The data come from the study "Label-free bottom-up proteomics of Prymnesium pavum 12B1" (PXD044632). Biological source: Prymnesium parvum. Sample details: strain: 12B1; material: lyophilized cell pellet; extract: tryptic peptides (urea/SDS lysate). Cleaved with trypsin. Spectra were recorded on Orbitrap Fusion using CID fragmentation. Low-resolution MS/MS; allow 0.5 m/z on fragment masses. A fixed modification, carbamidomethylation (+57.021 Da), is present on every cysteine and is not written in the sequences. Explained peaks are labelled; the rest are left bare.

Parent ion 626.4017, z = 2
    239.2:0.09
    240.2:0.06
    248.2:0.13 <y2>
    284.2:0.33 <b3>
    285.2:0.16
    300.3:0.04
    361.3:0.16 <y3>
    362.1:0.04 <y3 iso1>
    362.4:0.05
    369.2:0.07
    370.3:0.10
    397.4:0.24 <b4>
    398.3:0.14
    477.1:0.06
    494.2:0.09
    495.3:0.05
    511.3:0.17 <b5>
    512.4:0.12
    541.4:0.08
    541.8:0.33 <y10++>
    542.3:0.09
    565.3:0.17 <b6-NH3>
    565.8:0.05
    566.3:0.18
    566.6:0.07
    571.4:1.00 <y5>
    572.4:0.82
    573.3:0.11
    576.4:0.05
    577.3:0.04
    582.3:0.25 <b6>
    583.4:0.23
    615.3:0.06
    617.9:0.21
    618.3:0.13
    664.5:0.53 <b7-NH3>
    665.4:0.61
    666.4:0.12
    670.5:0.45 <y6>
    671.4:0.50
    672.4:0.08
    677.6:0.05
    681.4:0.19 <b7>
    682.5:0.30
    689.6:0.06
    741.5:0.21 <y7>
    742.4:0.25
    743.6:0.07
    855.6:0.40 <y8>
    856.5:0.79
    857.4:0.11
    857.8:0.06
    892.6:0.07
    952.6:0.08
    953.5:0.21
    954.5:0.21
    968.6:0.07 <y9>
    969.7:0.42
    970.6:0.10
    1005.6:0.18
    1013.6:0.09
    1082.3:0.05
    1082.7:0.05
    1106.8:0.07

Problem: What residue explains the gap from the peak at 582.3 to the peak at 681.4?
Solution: Difference 99.1, in line with valine (V) (residue mass 99.1).

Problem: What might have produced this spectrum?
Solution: GLLLNAVPILTK (confidence 0.99)